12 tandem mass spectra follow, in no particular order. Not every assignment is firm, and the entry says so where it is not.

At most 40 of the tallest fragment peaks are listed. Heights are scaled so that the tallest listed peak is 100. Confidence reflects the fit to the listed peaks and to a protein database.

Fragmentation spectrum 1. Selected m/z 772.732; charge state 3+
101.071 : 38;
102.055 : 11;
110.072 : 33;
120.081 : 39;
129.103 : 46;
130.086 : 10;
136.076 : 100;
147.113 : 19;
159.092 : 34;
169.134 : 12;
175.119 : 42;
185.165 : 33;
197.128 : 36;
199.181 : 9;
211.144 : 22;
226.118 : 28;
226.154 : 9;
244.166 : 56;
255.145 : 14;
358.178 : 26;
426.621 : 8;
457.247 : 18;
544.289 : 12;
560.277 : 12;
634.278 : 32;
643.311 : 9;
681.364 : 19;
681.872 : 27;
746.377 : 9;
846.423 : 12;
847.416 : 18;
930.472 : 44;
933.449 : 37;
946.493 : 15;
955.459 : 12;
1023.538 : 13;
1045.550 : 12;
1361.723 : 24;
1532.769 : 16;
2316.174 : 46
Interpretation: VPIM[Oxidation]PDSAQPAGITHLQWNPK
Chance of being right: 90%
Peak labels: 101.07 [immonium Q]; 110.07 [immonium H]; 129.10 [y1-H2O]; 130.09 [y1-NH3]; 147.11 [y1]; 159.09 [immonium W]; 169.13 [a2]; 197.13 [b2]; 226.12 [internal-PAG]; 226.15 [y2-H2O]; 244.17 [y2]; 358.18 [internal-PIM[Oxidation]]; 457.25 [b4]; 544.29 [y4]; 681.36 [y12++]; 930.47 [y17++]; 955.46 [b9]; 1023.54 [y8]; 1361.72 [y12]; 2316.17 [parent]

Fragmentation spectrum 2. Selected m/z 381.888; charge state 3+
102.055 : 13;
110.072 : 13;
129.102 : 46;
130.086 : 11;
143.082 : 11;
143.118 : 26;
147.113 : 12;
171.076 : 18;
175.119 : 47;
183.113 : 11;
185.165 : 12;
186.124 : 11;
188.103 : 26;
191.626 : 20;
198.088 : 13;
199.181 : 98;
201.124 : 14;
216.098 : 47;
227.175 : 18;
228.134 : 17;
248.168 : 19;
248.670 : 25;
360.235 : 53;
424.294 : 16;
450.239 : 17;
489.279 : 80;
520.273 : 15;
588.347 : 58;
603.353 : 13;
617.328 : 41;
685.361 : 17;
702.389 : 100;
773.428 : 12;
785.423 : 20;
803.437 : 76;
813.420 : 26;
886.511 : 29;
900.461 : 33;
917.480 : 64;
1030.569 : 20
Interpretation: LLNTNVEGKR
Chance of being right: 99%
Peak labels: 102.06 [immonium E]; 175.12 [y1]; 186.12 [internal-GK]; 188.10 [internal-NT-CO]; 198.09 [internal-NT-H2O]; 199.18 [a2]; 216.10 [internal-NT]; 227.18 [b2]; 228.13 [internal-LN]; 360.24 [y3]; 450.24 [y8-H2O++]; 489.28 [y4]; 588.35 [y5]; 685.36 [y6-NH3]; 702.39 [y6]; 785.42 [y7-H2O]; 803.44 [y7]; 900.46 [y8-NH3]; 917.48 [y8]; 1030.57 [y9]

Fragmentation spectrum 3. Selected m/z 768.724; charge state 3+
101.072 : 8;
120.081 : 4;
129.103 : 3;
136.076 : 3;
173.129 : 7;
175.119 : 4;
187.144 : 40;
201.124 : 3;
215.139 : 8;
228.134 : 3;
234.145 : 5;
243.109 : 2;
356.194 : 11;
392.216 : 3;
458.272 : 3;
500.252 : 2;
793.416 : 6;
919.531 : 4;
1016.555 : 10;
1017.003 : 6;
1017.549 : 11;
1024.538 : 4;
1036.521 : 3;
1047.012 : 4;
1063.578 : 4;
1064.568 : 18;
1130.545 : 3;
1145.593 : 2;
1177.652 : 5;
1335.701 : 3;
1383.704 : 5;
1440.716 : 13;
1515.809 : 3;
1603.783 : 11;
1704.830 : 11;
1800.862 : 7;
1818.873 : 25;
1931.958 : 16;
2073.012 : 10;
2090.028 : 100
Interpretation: TIGTLNTYGPRPEGAGVVWC[Carbamidomethyl]R
Chance of being right: 99%
Peak labels: 136.08 [immonium Y]; 175.12 [y1]; 187.14 [a2]; 215.14 [b2]; 228.13 [internal-LN]; 1017.00 [y18++]; 1036.52 [y19-H2O++]; 1130.55 [y10]; 1383.70 [y12]; 1440.72 [y13]; 1603.78 [y14]; 1704.83 [y15]; 1800.86 [y16-H2O]; 1818.87 [y16]; 1931.96 [y17]; 2073.01 [y19-NH3]; 2090.03 [y19]

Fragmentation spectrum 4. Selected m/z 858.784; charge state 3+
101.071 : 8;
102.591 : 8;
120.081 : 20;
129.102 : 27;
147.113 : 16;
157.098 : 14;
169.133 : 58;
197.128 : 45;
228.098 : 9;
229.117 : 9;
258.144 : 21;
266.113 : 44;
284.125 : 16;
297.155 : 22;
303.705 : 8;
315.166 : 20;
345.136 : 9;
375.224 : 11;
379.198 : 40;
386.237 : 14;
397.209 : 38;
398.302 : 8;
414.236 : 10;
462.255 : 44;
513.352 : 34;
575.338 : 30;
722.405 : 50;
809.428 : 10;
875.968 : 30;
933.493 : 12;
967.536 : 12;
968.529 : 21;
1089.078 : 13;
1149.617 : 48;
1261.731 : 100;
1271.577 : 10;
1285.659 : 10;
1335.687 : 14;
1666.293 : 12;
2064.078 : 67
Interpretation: GVTGVINALNATQDAGEQLFLSVEK
Chance of being right: 90%
Peak labels: 101.07 [immonium Q]; 120.08 [immonium F]; 129.10 [a2]; 147.11 [y1]; 157.10 [b2]; 258.14 [b3]; 297.16 [b4-H2O]; 315.17 [b4]; 375.22 [y3]; 414.24 [b5]; 462.26 [y4]; 575.34 [y5]; 722.41 [y6]; 1149.62 [y10]; 1335.69 [y12]

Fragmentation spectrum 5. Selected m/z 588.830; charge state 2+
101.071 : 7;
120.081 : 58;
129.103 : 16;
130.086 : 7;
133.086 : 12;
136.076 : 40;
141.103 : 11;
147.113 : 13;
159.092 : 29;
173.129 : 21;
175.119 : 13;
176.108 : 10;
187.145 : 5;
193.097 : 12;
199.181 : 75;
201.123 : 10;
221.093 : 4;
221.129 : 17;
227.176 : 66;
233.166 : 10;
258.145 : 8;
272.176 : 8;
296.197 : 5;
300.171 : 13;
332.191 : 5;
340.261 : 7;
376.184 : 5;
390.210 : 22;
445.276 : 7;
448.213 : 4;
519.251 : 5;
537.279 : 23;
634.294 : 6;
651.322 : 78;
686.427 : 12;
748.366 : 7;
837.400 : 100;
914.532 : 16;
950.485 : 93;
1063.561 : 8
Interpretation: LLLWNFGTGR
Chance of being right: 99%
Peak labels: 120.08 [immonium F]; 159.09 [immonium W]; 175.12 [y1]; 199.18 [a2]; 227.18 [b2]; 272.18 [internal-LW-CO]; 300.17 [internal-LW]; 340.26 [b3]; 390.21 [y4]; 537.28 [y5]; 634.29 [y6-NH3]; 651.32 [y6]; 837.40 [y7]; 950.49 [y8]; 1063.56 [y9]

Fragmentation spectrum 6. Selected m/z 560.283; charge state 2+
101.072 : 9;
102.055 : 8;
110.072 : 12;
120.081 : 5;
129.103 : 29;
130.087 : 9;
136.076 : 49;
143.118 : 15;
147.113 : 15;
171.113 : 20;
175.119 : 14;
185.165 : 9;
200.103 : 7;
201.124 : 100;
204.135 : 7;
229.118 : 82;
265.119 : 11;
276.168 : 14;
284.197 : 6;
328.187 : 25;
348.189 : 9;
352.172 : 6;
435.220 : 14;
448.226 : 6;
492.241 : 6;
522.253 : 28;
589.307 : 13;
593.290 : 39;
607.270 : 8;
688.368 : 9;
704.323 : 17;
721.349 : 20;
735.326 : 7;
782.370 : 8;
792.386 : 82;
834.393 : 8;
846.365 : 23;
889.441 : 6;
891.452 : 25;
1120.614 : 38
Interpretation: DLVAQASSGSGK
Chance of being right: 99%
Peak labels: 101.07 [immonium Q]; 129.10 [y1-H2O]; 130.09 [y1-NH3]; 143.12 [internal-VA-CO]; 147.11 [y1]; 171.11 [internal-VA]; 200.10 [internal-AQ]; 201.12 [a2]; 204.14 [y2]; 229.12 [b2]; 284.20 [internal-LVA]; 328.19 [b3]; 348.19 [y4]; 352.17 [y8-H2O++]; 435.22 [y5]; 522.25 [y6]; 593.29 [y7]; 704.32 [y8-NH3]; 721.35 [y8]; 792.39 [y9]; 891.45 [y10]

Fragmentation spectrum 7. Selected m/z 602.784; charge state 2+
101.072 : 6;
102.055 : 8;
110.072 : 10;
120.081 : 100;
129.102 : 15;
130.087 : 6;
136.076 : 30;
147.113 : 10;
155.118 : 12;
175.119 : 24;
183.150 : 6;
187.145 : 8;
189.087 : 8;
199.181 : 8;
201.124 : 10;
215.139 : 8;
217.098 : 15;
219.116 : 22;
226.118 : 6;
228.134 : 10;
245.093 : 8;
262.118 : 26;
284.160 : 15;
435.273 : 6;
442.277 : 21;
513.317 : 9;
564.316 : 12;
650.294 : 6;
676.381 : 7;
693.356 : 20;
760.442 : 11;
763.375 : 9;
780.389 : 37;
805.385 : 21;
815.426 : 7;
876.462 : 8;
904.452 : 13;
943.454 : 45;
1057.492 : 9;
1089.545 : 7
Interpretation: FNYSEEFLR
Chance of being right: 99%
Peak labels: 102.06 [immonium E]; 120.08 [immonium F]; 136.08 [immonium Y]; 175.12 [y1]; 245.09 [b2-NH3]; 262.12 [b2]; 435.27 [y3]; 564.32 [y4]; 693.36 [y5]; 780.39 [y6]; 943.45 [y7]; 1057.49 [y8]

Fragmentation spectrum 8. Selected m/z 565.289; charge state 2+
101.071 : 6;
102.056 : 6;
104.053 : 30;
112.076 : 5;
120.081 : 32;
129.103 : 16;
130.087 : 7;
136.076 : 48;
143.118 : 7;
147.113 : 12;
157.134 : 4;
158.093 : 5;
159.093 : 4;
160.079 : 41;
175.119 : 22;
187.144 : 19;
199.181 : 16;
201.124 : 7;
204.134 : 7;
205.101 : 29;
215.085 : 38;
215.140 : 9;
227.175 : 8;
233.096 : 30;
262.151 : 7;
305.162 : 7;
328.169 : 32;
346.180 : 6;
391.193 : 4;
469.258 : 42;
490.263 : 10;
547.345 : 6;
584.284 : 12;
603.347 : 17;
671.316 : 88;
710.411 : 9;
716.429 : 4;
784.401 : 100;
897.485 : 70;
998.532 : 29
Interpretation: MTILSDFFR
Chance of being right: 99%
Peak labels: 104.05 [immonium M]; 120.08 [immonium F]; 158.09 [y1-NH3]; 175.12 [y1]; 187.14 [internal-TI-CO]; 199.18 [internal-IL-CO]; 201.12 [internal-LS]; 205.10 [a2]; 215.09 [b2-H2O]; 215.14 [internal-TI]; 227.18 [internal-IL]; 233.10 [b2]; 305.16 [y2-NH3]; 328.17 [b3-H2O]; 346.18 [b3]; 469.26 [y3]; 584.28 [y4]; 671.32 [y5]; 784.40 [y6]; 897.49 [y7]; 998.53 [y8]

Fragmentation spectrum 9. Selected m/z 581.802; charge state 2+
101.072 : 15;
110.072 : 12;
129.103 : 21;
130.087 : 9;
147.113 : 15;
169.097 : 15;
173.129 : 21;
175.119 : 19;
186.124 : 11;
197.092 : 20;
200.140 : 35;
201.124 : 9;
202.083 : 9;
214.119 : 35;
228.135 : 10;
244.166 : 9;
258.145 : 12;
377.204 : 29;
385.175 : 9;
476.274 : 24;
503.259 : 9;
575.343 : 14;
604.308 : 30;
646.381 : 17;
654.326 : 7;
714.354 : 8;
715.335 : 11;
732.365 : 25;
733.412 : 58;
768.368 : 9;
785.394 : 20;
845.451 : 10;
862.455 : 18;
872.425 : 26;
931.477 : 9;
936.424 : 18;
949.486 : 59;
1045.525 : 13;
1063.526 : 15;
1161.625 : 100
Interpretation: VNSESAVVTEK
Chance of being right: 99%
Peak labels: 129.10 [y1-H2O]; 130.09 [y1-NH3]; 147.11 [y1]; 173.13 [internal-VT-CO]; 186.12 [a2]; 197.09 [b2-NH3]; 201.12 [internal-VT]; 202.08 [internal-NS]; 214.12 [b2]; 258.15 [y2-H2O]; 377.20 [y3]; 476.27 [y4]; 575.34 [y5]; 646.38 [y6]; 733.41 [y7]; 862.46 [y8]; 931.48 [y9-H2O]; 949.49 [y9]; 1045.53 [y10-H2O]; 1063.53 [y10]

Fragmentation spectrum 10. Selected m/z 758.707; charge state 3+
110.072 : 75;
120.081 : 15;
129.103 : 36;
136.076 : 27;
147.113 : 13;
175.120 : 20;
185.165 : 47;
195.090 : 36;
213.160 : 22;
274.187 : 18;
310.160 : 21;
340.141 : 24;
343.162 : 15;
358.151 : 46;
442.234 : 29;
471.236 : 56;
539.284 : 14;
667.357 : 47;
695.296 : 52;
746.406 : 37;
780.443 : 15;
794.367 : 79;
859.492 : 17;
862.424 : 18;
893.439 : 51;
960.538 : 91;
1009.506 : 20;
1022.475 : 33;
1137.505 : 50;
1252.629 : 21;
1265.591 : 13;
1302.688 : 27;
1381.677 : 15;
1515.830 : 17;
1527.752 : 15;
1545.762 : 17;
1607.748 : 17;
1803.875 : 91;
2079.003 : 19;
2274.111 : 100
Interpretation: HGYLPVLNDKDEVVC[Carbamidomethyl]LC[Carbamidomethyl]SR
Chance of being right: 99%
Peak labels: 110.07 [immonium H]; 136.08 [immonium Y]; 175.12 [y1]; 185.17 [internal-VL-CO]; 195.09 [b2]; 213.16 [internal-VL]; 340.14 [b3-H2O]; 343.16 [internal-LND]; 358.15 [b3]; 471.24 [b4]; 539.28 [internal-PVLND]; 667.36 [b6]; 695.30 [y5]; 780.44 [b7]; 794.37 [y6]; 893.44 [y7]; 1009.51 [b9]; 1022.48 [y8]; 1137.51 [y9]; 1252.63 [b11]; 1265.59 [y10]; 1381.68 [b12]; 1607.75 [y13]; 1803.88 [y15]; 2274.11 [parent]

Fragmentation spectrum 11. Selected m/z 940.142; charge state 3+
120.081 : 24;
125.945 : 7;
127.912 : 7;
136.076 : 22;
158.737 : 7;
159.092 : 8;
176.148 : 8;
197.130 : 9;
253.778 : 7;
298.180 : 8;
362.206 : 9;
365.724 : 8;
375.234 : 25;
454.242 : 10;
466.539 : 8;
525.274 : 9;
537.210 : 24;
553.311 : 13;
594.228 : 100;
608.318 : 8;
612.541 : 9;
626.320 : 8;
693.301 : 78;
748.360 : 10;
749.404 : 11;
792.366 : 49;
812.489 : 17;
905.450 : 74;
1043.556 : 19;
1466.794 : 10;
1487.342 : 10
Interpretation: TAPVWAVVFSPISESGADVLVVGSC[Carbamidomethyl]DR
Chance of being right: 60%
Peak labels: 120.08 [immonium F]; 159.09 [immonium W]; 197.13 [internal-PV]; 454.24 [internal-APVW]; 537.21 [y4]; 553.31 [internal-PVWAV]; 594.23 [y5]; 608.32 [b6-H2O]; 626.32 [b6]; 693.30 [y6]; 792.37 [y7]; 905.45 [y8]

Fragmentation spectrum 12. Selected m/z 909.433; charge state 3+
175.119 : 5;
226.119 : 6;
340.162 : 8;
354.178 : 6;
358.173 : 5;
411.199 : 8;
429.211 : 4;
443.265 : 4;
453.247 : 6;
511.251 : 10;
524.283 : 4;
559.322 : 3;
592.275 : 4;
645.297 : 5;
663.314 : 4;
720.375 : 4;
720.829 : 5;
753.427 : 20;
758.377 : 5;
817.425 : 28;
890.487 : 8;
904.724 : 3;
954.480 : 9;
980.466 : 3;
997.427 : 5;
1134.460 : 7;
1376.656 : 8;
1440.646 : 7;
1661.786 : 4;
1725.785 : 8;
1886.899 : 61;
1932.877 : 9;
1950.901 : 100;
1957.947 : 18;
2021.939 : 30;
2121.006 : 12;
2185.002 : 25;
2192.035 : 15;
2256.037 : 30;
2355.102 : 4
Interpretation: IGGGSVAYAPQGLDGAEGGDHPPTVTM[Oxidation]R
Chance of being right: 90%
Peak labels: 175.12 [y1]; 226.12 [internal-PQ]; 354.18 [b5-H2O]; 453.25 [b6-H2O]; 511.25 [internal-PQGLD]; 524.28 [b7-H2O]; 559.32 [y5-CH4SO]; 592.28 [y11++]; 720.38 [y6]; 720.83 [y14++]; 753.43 [y7-CH4SO]; 758.38 [b9-H2O]; 817.43 [y7]; 890.49 [y8-CH4SO]; 954.48 [y8]; 1376.66 [y14-CH4SO]; 1440.65 [y14]; 1661.79 [y17-CH4SO]; 1725.79 [y17]; 1886.90 [y19-CH4SO]; 1932.88 [y19-H2O]; 1950.90 [y19]; 1957.95 [y20-CH4SO]; 2021.94 [y20]; 2121.01 [y21-CH4SO]; 2185.00 [y21]; 2192.04 [y22-CH4SO]; 2256.04 [y22]; 2355.10 [y23]

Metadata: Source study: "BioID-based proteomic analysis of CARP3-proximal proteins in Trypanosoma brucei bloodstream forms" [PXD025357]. Source species: Trypanosoma brucei. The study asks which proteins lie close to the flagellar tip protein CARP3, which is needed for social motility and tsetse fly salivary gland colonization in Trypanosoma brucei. BioID streptavidin enrichment; short SDS-PAGE single band, reduction, alkylation, in-gel trypsin digest; nanoLC C18 108 min gradient on Q Exactive, positive mode, top-12 data-dependent HCD. Digestion enzyme: trypsin. Measured on Q Exactive. Charge deconvolution was applied to those fragments whose charge was readable.